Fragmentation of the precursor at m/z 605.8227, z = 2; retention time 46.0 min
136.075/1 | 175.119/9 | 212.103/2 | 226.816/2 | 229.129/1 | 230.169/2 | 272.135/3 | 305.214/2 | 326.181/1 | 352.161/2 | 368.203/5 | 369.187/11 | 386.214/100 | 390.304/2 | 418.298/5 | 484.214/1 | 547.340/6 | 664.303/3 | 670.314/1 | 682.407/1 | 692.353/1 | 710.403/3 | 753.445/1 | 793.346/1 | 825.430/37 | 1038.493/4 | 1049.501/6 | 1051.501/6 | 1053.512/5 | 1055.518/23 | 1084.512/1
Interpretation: (tmtpro)-LEYDPNR
Reliability: about even, 50%
Other possibilities: (tmtpro)-IEYDPNR - about even, 50%
I/L variants: identical fragment masses.
Observed mass: 1209.631 Da
Interpreted peaks (first sequence):
immonium Y	136.08
y1	175.12
int(PN)	212.10
y2-NH3	272.14
cleaved tag	305.21
y3-H2O	368.20
y3-NH3	369.19
y3	386.21
a1	390.30
b1	418.30
y4-NH3	484.21
b2	547.34
y5	664.30
a3	682.41
b3	710.40
y6	793.35
b4	825.43

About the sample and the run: Proteolysis was carried out with trypsin. Mass spectrometer: Orbitrap Fusion Lumos.